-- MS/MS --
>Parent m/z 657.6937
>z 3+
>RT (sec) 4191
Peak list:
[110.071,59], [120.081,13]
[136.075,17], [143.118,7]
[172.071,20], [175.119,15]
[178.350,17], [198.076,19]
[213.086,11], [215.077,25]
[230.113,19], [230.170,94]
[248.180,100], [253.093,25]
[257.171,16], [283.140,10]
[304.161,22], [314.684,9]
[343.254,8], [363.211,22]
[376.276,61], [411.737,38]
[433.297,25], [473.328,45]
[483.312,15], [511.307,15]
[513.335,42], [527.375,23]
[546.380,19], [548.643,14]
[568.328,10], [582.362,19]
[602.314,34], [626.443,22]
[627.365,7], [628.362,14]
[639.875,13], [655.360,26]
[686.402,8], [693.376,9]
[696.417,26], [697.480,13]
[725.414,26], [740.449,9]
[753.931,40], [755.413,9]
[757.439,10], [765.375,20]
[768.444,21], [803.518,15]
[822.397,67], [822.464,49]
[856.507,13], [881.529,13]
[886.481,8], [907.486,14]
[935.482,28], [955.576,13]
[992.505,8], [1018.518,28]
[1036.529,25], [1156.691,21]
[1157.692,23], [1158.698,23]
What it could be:
1. [TMT6plex]-GWEYGITIPPDHK[TMT6plex]: 0.99
Modified residues: a TMT 6/10/11-plex tag on the N-terminus and a TMT 6/10/11-plex tag on K13 | Chemical formula: C87[13C]8H141N19[15N]2O24 | Monoisotopic mass: 1970.0667 Da | Precursor mass error: -3.8 ppm | Intensity explained: 44% | Bond coverage: 10 of 12 | Source protein: Myoferlin (MYOF, Q9NZM1) | Residues: 992-1004 | Neutral mass: 1970.059 Da
Fragment assignments: 376.276 = y1, 513.335 = y2, 257.171 = y2(2+), 628.362 = y3, 314.684 = y3(2+), 725.414 = y4, 363.211 = y4(2+), 822.464 = y5, 411.737 = y5(2+), 602.314 = b3, 765.375 = b4, 822.397 = b5, 935.482 = b6, 1036.529 = b7, 1018.518 = b7-H2O, 907.486 = a6, 110.071 = immonium H, 136.075 = immonium Y, 230.170 = tag ion

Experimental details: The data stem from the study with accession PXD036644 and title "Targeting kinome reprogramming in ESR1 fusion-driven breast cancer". The study covers Homo sapiens and Mus musculus. Experimental condition: material: patient-derived xenograft tumor; clinical group: ER-positive breast cancer; fraction: 05. Digested with trypsin. Spectra were acquired by HCD fragmentation; the instrument was LTQ Orbitrap.